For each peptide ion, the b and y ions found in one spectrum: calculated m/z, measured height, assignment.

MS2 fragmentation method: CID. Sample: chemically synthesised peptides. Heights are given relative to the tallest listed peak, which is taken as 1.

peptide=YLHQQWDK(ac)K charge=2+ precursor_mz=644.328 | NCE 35
[
317.218|0.36 "y2"
414.214|0.16 "b3"
428.709|0.01 "b6++"
432.245|0.06 "y3"
506.254|1.00 "y7++"
542.272|0.08 "b4"
562.796|0.08 "y8++"
571.275|0.01 "b8++"
618.325|0.10 "y4"
670.331|0.07 "b5"
746.383|0.12 "y5"
856.410|0.10 "b6"
874.442|0.20 "y6"
971.437|0.34 "b7"
1011.501|0.12 "y7"
1141.542|0.08 "b8"
]

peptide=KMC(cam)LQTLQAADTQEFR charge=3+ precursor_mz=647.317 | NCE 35
[
260.143|0.02 "b2"
322.187|0.27 "y2"
331.162|0.02 "b5++"
340.672|0.05 "y5++"
381.685|0.07 "b6++"
398.185|0.04 "y6++"
420.173|0.05 "b3"
433.704|0.10 "y7++"
438.228|0.19 "b7++"
451.230|0.30 "y3"
469.222|0.20 "y8++"
502.257|0.35 "b8++"
533.257|0.67 "b4"
537.775|0.81 "b9++"
573.294|0.79 "b10++"
579.289|0.29 "y4"
589.794|0.06 "y10++"
630.807|0.38 "b11++"
661.316|0.15 "b5"
680.336|0.32 "y5"
681.331|0.52 "b12++"
704.347|0.07 "y12++"
745.361|0.38 "b13++"
760.889|0.03 "y13++"
762.364|0.25 "b6"
795.363|1.00 "y6"
809.882|0.48 "b14++"
840.904|0.03 "y14++"
866.400|0.60 "y7"
875.448|0.50 "b7"
883.416|0.38 "b15++"
906.424|0.03 "y15++"
937.437|0.48 "y8"
1003.506|0.20 "b8"
1065.496|0.30 "y9"
1074.543|0.10 "b9"
1145.581|0.04 "b10"
1260.608|0.01 "b11"
]

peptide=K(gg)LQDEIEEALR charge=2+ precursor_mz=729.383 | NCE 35
[
288.203|0.09 "y2"
309.166|0.01 "y5++"
356.229|0.35 "b2"
359.240|0.20 "y3"
484.288|0.28 "b3"
485.746|0.01 "b7++"
487.743|0.02 "y8++"
488.283|0.31 "y4"
551.772|0.02 "y9++"
585.786|0.01 "b9++"
599.315|0.22 "b4"
608.314|0.01 "y10++"
617.325|0.45 "y5"
642.328|0.02 "b10++"
841.441|0.27 "b6"
859.452|0.32 "y7"
970.484|0.14 "b7"
974.479|0.66 "y8"
1099.527|0.13 "b8"
1102.537|1.00 "y9"
1170.564|0.09 "b9"
1215.622|0.11 "y10"
1283.648|0.16 "b10"
]

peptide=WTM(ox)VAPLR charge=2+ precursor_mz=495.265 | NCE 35
[
175.119|0.04 "y1"
228.650|0.02 "y4++"
288.134|0.28 "b2"
351.702|0.20 "y6++"
385.256|0.74 "y3"
402.226|0.12 "y7++"
435.170|0.16 "b3"
456.293|0.58 "y4"
534.238|0.20 "b4"
555.361|0.50 "y5"
605.275|0.19 "b5"
702.397|1.00 "y6"
803.444|0.15 "y7"
815.412|0.04 "b7"
]

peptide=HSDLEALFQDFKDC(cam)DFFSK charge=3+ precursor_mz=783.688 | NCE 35
[
225.098|0.01 "b2"
234.145|0.02 "y2"
322.158|0.03 "y5++"
327.148|0.01 "b6++"
340.125|0.05 "b3"
381.213|0.08 "y3"
383.690|0.02 "b7++"
453.209|0.06 "b4"
457.224|0.05 "b8++"
459.687|0.03 "y7++"
521.254|0.03 "b9++"
523.734|0.09 "y8++"
528.282|0.29 "y4"
578.767|0.02 "b10++"
582.252|0.11 "b5"
597.268|0.29 "y9++"
643.309|0.10 "y5"
652.301|0.08 "b11++"
653.289|0.26 "b6"
654.782|0.14 "y10++"
716.349|0.09 "b12++"
718.811|0.16 "y11++"
766.373|1.00 "b7"
773.862|0.33 "b13++"
792.345|0.07 "y12++"
803.339|0.36 "y6"
848.887|0.06 "y13++"
853.878|0.03 "b14++"
884.406|0.13 "y14++"
911.391|0.30 "b15++"
913.441|0.16 "b8"
918.366|0.52 "y7"
948.927|0.10 "y15++"
984.925|0.02 "b16++"
1005.469|0.23 "y16++"
1041.500|0.08 "b9"
1046.461|0.16 "y8"
1058.459|0.10 "b17++"
1062.983|0.57 "y17++"
1101.975|0.10 "b18++"
1106.499|0.54 "y18++"
1156.527|0.21 "b10"
1193.530|0.07 "y9"
1303.595|0.10 "b11"
1308.557|0.10 "y10"
1431.690|0.02 "b12"
1436.615|0.02 "y11"
]

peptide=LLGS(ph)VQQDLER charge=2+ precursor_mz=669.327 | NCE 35
[
227.175|0.05 "b2"
284.197|0.05 "b3"
304.162|0.03 "y2"
330.669|0.02 "y5++"
417.246|0.08 "y3"
444.233|0.03 "y7++"
451.195|0.03 "b4"
527.732|0.02 "y8++"
532.273|0.12 "y4"
550.264|0.01 "b5"
556.243|0.11 "y9++"
612.785|0.30 "y10++"
660.331|1.00 "y5"
788.390|0.25 "y6"
806.381|0.03 "b7"
887.458|0.05 "y7"
921.408|0.03 "b8"
1034.492|0.02 "b9"
1054.456|0.02 "y8"
1111.478|0.13 "y9"
1163.534|0.03 "b10"
]

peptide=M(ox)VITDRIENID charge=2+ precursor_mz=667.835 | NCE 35
[
247.129|0.05 "y2"
360.195|0.07 "b3"
361.172|0.04 "y3"
461.243|0.01 "b4"
487.752|0.03 "b8++"
488.241|0.01 "y8++"
490.214|0.03 "y4"
544.783|0.57 "y9++"
576.270|0.03 "b5"
594.317|0.02 "y10++"
601.316|1.00 "b10++"
603.298|0.06 "y5"
732.371|0.02 "b6"
759.400|0.02 "y6"
845.455|0.09 "b7"
874.427|0.03 "y7"
974.498|0.16 "b8"
975.474|0.17 "y8"
1088.558|0.24 "y9"
]

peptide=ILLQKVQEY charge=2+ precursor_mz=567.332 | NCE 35
[
182.081|0.15 "y1"
227.175|0.47 "b2"
311.124|0.11 "y2"
340.259|0.14 "b3"
412.274|0.01 "b7++"
439.182|0.14 "y3"
454.248|0.83 "y7++"
468.318|0.27 "b4"
476.795|0.44 "b8++"
510.790|0.07 "y8++"
538.251|0.10 "y4"
596.413|0.09 "b5"
666.346|0.37 "y5"
695.481|0.27 "b6"
794.404|0.48 "y6"
823.540|0.53 "b7"
907.488|1.00 "y7"
952.583|0.32 "b8"
1020.572|0.04 "y8"
]

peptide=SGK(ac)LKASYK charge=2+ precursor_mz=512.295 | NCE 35
[
147.113|0.04 "y1"
310.176|0.14 "y2"
315.166|1.00 "b3"
397.208|0.23 "y3"
428.250|0.21 "b4"
439.243|0.03 "b8++"
440.269|0.67 "y7++"
468.245|0.48 "y4"
468.779|0.46 "y8++"
556.345|0.04 "b5"
596.340|0.55 "y5"
627.382|0.17 "b6"
709.424|0.74 "y6"
714.414|0.22 "b7"
877.478|0.41 "b8"
879.530|0.06 "y7"
]

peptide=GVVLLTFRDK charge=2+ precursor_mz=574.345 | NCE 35
[
256.166|0.34 "b3"
262.140|0.05 "y2"
333.682|0.02 "y5++"
369.250|0.24 "b4"
390.224|0.06 "y6++"
418.241|0.09 "y3"
443.779|0.10 "b8++"
446.766|0.36 "y7++"
482.334|0.17 "b5"
496.300|0.61 "y8++"
501.293|0.24 "b9++"
545.835|0.55 "y9++"
565.309|0.92 "y4"
583.381|0.05 "b6"
666.357|1.00 "y5"
730.450|0.16 "b7"
779.441|0.81 "y6"
886.551|0.12 "b8"
892.525|0.36 "y7"
991.594|0.12 "y8"
1001.578|0.19 "b9"
]

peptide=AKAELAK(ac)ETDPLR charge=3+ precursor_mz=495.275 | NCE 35
[
175.119|0.06 "y1"
193.132|0.04 "y3++"
200.139|0.11 "b2"
200.613|0.04 "b4++"
250.645|0.02 "y4++"
271.176|0.02 "b3"
288.203|0.03 "y2"
292.674|0.02 "b6++"
301.169|0.13 "y5++"
365.690|0.05 "y6++"
377.727|0.72 "b7++"
385.256|1.00 "y3"
400.219|0.11 "b4"
442.248|0.79 "b8++"
450.743|0.35 "y7++"
486.261|0.31 "y8++"
500.283|0.07 "y4"
513.303|0.26 "b5"
542.803|0.15 "y9++"
550.285|0.79 "b10++"
584.340|0.37 "b6"
598.812|0.03 "b11++"
601.330|0.71 "y5"
607.325|0.01 "y10++"
642.843|0.08 "y11++"
655.354|0.03 "b12++"
706.891|0.02 "y12++"
730.373|0.54 "y6"
754.446|0.17 "b7"
883.488|0.10 "b8"
900.479|0.02 "y7"
984.536|0.01 "b9"
1099.563|0.01 "b10"
]